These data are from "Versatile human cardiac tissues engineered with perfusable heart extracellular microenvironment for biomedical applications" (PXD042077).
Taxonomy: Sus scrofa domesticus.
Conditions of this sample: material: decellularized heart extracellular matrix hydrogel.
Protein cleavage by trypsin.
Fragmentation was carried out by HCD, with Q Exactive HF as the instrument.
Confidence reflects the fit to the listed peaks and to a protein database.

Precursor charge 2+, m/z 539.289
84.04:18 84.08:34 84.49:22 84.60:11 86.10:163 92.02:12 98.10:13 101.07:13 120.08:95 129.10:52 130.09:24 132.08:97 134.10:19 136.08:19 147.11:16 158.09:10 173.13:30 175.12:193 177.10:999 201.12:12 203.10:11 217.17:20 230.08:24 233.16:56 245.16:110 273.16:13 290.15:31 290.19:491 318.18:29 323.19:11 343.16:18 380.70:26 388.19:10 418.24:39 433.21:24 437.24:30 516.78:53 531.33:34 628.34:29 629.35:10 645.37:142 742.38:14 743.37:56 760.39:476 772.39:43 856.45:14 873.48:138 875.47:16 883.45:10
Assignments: y1 (175.12); y2 (290.15); y3 (418.24); y4 (531.33); y5 (645.37); y5++ (323.19); y6 (760.39); y6++ (380.70); y7 (873.48); y7++ (437.24); b2 (318.18); b3 (433.21); y1-NH3 (158.09); y5-NH3 (628.34); y6-H2O (742.38); y6-NH3 (743.37); y7-NH3 (856.45); a1 (177.10); a2 (290.19); internal DN (230.08); internal IDN (343.16); immonium K-NH3 (84.08); immonium L/I (86.10); immonium F (120.08)
Sequences that fit:
1) [Carbamidomethyl]-FIDNLKDR: likely, 80%